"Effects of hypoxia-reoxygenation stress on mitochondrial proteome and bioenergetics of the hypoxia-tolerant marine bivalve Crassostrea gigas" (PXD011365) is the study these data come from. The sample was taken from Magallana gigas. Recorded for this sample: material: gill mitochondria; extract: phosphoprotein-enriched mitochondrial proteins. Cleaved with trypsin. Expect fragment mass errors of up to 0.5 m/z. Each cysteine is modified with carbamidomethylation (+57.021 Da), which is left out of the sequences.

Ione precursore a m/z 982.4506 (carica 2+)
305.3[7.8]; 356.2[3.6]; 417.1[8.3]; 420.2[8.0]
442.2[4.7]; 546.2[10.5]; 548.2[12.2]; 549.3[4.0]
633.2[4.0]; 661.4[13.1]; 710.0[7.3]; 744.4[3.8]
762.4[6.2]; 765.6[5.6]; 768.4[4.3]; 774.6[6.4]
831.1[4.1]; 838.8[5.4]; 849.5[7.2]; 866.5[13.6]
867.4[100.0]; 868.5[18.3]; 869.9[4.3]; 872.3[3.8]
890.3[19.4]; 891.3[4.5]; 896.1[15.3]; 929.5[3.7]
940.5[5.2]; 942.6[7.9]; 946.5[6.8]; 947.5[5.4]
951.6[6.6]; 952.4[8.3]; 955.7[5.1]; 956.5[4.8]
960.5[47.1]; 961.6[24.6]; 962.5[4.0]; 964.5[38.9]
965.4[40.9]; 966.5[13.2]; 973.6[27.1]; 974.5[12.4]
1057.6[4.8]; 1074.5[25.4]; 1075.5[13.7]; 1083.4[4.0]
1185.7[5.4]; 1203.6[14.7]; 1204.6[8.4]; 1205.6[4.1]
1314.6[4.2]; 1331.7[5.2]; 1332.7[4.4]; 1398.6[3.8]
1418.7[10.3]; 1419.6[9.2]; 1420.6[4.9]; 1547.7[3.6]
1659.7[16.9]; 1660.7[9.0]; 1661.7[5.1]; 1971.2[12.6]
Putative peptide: (ac)-MNEESQENPTTLKDGTK
Match probability: 99%
Modifications: acetylation on the N-terminus; Calculated mass: 1962.8841 Da; Precursor neutral mass: 1962.887 Da; Residues the ladder does not order: P9-T10, G15-K17
Annotated peaks: 305.3 [y3]; 420.2 [y4]; 548.2 [y5]; 661.4 [y6]; 762.4 [y7]; 960.5 [y9]; 1074.5 [y10]; 1203.6 [y11]; 1331.7 [y12]; 1418.7 [y13]; 710.0 [y13(2+)]; 1547.7 [y14]; 774.6 [y14(2+)]; 838.8 [y15(2+)]; 896.1 [y16(2+)]; 417.1 [b3]; 546.2 [b4]; 633.2 [b5]; 890.3 [b7]; 744.4 [y7-H2O]; 942.6 [y9-H2O]; 1057.6 [y10-NH3]; 1185.7 [y11-H2O]; 1314.6 [y12-NH3]; 872.3 [b7-H2O]; 1083.4 [b9-H2O]; 1398.6 [b12-H2O]; 1659.7 [b14 or y15-NH3]; 973.6 [precursor-H2O(2+)]; 549.3 [y5 M+1]; 891.3 [b7 M+1]; 961.6 [y9 M+1]; 1075.5 [y10 M+1]; 1204.6 [y11 M+1]; 1332.7 [y12 M+1]; 1419.6 [y13 M+1]